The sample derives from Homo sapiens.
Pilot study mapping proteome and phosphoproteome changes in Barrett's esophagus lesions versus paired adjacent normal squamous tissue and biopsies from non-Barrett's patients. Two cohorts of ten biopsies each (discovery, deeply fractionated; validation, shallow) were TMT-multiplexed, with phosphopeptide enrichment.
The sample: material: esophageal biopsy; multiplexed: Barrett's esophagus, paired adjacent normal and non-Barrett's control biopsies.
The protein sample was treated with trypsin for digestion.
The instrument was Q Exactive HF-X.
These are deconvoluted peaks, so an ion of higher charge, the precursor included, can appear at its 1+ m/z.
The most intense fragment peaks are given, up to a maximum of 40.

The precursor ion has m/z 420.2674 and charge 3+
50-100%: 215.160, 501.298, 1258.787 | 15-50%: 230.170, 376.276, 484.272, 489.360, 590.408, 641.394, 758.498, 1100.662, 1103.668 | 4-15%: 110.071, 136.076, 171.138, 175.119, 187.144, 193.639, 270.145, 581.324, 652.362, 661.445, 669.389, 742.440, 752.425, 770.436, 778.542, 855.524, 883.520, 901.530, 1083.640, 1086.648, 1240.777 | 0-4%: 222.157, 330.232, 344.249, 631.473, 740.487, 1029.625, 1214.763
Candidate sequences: {"(tmt)-RDPATLK(tmt)": "confident, 99%"}
Formula: C50[13C]8H101N13[15N]2O15; Calculated mass: 1257.7811 Da; Share of listed intensity explained: 68%; Bonds covered: 6 of 6; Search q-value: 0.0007; Measured neutral mass: 1257.780 Da
Annotation: 1258.787 [p] | 501.298 [b2] | 376.276 [y1] | 484.272 [b2-NH3] | 230.170 [intact tag] | 489.360 [y2] | 758.498 [y5] | 590.408 [y3] | 641.394 [a4] | 193.639 [b1^2] | 652.362 [b4-NH3] | 581.324 [b3-NH3] | 855.524 [a6] | 752.425 [b5-H2O] | 770.436 [b5] | 742.440 [a5] | 661.445 [y4] | 669.389 [b4] | 883.520 [b6] | 270.145 [PAT internal] | 740.487 [y5-H2O]